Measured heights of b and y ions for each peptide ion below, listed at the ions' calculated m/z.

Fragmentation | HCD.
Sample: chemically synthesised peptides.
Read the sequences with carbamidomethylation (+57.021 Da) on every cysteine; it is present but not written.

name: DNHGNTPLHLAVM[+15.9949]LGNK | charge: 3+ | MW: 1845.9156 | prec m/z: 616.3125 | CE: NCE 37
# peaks
147.113,44 = y1
230.077,8 = b2
261.156,44 = y2
318.177,51 = y3
320.128,5 = b6^2+
367.136,51 = b3
368.654,10 = b7^2+
424.158,20 = b4
431.261,46 = y4
493.726,100 = b9^2+
499.776,24 = y9^2+
538.200,30 = b5
550.268,50 = b10^2+
556.318,3 = y10^2+
578.297,27 = y5
585.786,76 = b11^2+
604.845,8 = y11^2+
635.320,38 = b12^2+
639.248,81 = b6
655.368,2 = y12^2+
677.365,25 = y6
708.838,11 = b13^2+
736.301,9 = b7
740.901,6 = y14^2+
748.402,55 = y7
765.380,2 = b14^2+
809.430,1 = y15^2+
849.385,91 = b8
861.486,38 = y8
986.444,8 = b9
998.545,12 = y9
1111.629,2 = y10
1170.565,4 = b11
1208.682,3 = y11
1269.633,2 = b12

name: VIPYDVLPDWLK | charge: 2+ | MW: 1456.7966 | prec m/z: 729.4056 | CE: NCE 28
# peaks
147.113,4 = y1
213.160,10 = b2
260.197,2 = y2
446.276,7 = y3
561.303,2 = y4
588.303,14 = b5
623.329,100 = y10^2+
658.356,43 = y5
679.871,2 = y11^2+
687.371,1 = b6
771.440,19 = y6
870.508,11 = y7
985.535,34 = y8
1148.599,15 = y9
1245.651,24 = y10

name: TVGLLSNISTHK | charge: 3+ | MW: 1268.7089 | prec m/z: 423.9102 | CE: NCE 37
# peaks
147.113,16 = y1
201.123,74 = b2
258.145,36 = b3
284.172,100 = y2
350.193,4 = y6^2+
371.229,13 = b4
385.219,39 = y3
393.709,4 = y7^2+
450.251,4 = y8^2+
472.251,98 = y4
585.336,30 = y5
699.378,31 = y6
786.410,80 = y7
899.495,23 = y8

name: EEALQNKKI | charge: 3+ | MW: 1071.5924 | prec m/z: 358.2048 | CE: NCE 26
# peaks
132.102,13 = y1
251.671,6 = y4^2+
259.092,2 = b2
260.197,13 = y2
315.700,27 = y5^2+
330.130,1 = b3
372.242,63 = y6^2+
388.292,5 = y3
407.761,100 = y7^2+
471.256,6 = b8^2+
472.282,11 = y8^2+
502.335,17 = y4
630.393,30 = y5
743.477,6 = y6

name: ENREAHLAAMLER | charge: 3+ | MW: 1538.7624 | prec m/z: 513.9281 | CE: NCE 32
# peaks
175.119,21 = y1
304.162,4 = y2
369.170,100 = b6^2+
417.246,10 = y3
425.712,31 = b7^2+
461.230,23 = b8^2+
470.755,4 = y8^2+
496.749,16 = b9^2+
506.274,3 = y9^2+
529.237,8 = b4
548.286,23 = y4
562.269,3 = b10^2+
600.274,27 = b5
619.323,55 = y5
690.360,90 = y6
705.867,1 = y12^2+
737.333,43 = b6
803.444,28 = y7

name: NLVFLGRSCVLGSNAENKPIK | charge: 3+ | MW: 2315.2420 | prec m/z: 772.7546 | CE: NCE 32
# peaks
147.113,19 = y1
228.134,100 = b2
260.197,5 = y2
327.203,68 = b3
357.250,65 = y3
457.259,4 = y8^2+
474.271,8 = b4
485.345,10 = y4
500.775,5 = y9^2+
524.274,4 = b9^2+
529.285,10 = y10^2+
585.828,4 = y11^2+
599.388,13 = y5
728.430,11 = y6
799.467,10 = y7
800.478,6 = b7
865.454,25 = y16^2+
913.510,15 = y8
916.460,3 = b17^2+
921.996,25 = y17^2+
995.531,85 = y18^2+
1000.542,9 = y9
1045.065,54 = y19^2+
1047.540,8 = b9
1057.564,28 = y10
1085.576,1 = b20^2+
1146.609,13 = b10
1170.648,11 = y11
1259.693,4 = b11
1316.714,4 = b12

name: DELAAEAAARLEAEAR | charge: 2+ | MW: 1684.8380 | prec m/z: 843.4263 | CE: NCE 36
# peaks
175.119,35 = y1
245.077,57 = b2
246.156,100 = y2
358.161,37 = b3
375.199,2 = y3
429.198,23 = b4
446.236,26 = y4
458.254,2 = y8^2+
493.773,3 = y9^2+
500.235,8 = b5
529.291,37 = y10^2+
575.278,6 = y5
593.812,3 = y11^2+
629.278,3 = b6
629.331,3 = y12^2+
664.849,8 = y13^2+
688.362,13 = y6
700.315,3 = b7
721.392,35 = y14^2+
771.352,2 = b8
785.913,74 = y15^2+
915.501,1 = y8
986.538,2 = y9
998.490,5 = b10
1057.575,2 = y10
1111.574,2 = b11
1186.617,1 = y11
1240.617,31 = b12
1257.655,2 = y12
1311.654,16 = b13
1328.692,2 = y13
1440.697,30 = b14
1511.734,6 = b15

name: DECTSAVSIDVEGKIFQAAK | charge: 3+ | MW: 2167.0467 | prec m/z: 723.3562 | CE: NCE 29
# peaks
147.113,46 = y1
218.150,15 = y2
245.077,85 = b2
289.187,12 = y3
405.107,35 = b3
417.246,8 = y4
431.761,4 = y8^2+
545.816,12 = y10^2+
564.314,15 = y5
603.330,15 = y11^2+
659.872,15 = y12^2+
677.398,12 = y6
703.388,85 = y13^2+
752.922,62 = y14^2+
788.441,58 = y15^2+
831.957,100 = y16^2+
862.515,23 = y8
882.481,77 = y17^2+
962.496,50 = y18^2+
991.557,23 = y9
1090.625,12 = y10
1205.652,19 = y11
1405.769,8 = y13

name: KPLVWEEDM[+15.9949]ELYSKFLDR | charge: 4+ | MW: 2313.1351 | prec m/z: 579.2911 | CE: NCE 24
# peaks
175.119,7 = y1
226.155,9 = b2
275.653,2 = y4^2+
290.146,4 = y2
312.697,18 = b5^2+
339.239,11 = b3
377.218,15 = b6^2+
383.216,8 = y6^2+
403.230,5 = y3
438.307,88 = b4
439.888,10 = y10^3+
441.740,17 = b7^2+
464.748,26 = y7^2+
478.231,29 = y11^3+
499.253,10 = b8^2+
521.290,20 = y8^2+
550.298,8 = y4
564.259,11 = y13^3+
572.771,6 = b9^2+
585.811,45 = y9^2+
624.387,61 = b5
626.286,27 = y14^3+
637.292,5 = b10^2+
659.329,47 = y10^2+
678.393,4 = y5
716.842,100 = y11^2+
729.354,6 = y17^3+
753.429,40 = b6
765.425,4 = y6
781.364,90 = y12^2+
818.882,5 = b13^2+
845.885,27 = y13^2+
882.472,12 = b7
928.489,3 = y7
938.925,4 = y14^2+
997.499,6 = b8

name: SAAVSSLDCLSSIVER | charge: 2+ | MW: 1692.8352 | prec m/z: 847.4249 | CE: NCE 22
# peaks
159.076,5 = b2
175.119,10 = y1
230.114,47 = b3
304.162,23 = y2
329.182,47 = b4
403.230,43 = y3
416.214,19 = b5
503.246,10 = b6
516.314,10 = y4
603.346,30 = y5
616.330,15 = b7
639.822,1 = y11^2+
683.338,14 = y12^2+
690.378,47 = y6
731.357,14 = b8
732.872,33 = y13^2+
768.390,24 = y14^2+
803.462,18 = y7
891.388,7 = b9
963.493,32 = y8
1004.472,12 = b10
1078.520,89 = y9
1091.504,12 = b11
1178.536,2 = b12
1191.604,32 = y10
1278.636,47 = y11
1291.620,6 = b13
1365.668,100 = y12
1390.688,8 = b14
1464.736,7 = y13
1519.731,2 = b15

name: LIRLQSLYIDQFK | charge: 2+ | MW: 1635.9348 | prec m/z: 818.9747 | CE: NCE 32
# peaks
147.113,29 = y1
227.175,4 = b2
294.181,50 = y2
383.277,10 = b3
412.771,2 = b7^2+
422.240,28 = y3
494.303,13 = b8^2+
496.361,4 = b4
537.267,32 = y4
550.845,4 = b9^2+
608.358,11 = b10^2+
624.419,12 = b5
650.351,14 = y5
672.388,4 = b11^2+
705.891,4 = y11^2+
711.451,7 = b6
745.922,4 = b12^2+
762.433,1 = y12^2+
813.414,12 = y6
824.535,40 = b7
926.498,2 = y7
987.599,62 = b8
1013.530,7 = y8
1100.683,32 = b9
1141.589,4 = y9
1215.710,100 = b10
1254.673,6 = y10
1343.768,41 = b11
1490.837,11 = b12

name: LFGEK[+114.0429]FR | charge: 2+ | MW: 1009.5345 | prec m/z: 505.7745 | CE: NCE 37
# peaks
175.119,11 = y1
261.160,5 = b2
318.181,1 = b3
322.187,5 = y2
347.188,1 = y4^2+
449.233,2 = y6^2+
564.325,14 = y3
693.368,11 = y4
750.389,100 = y5
897.458,34 = y6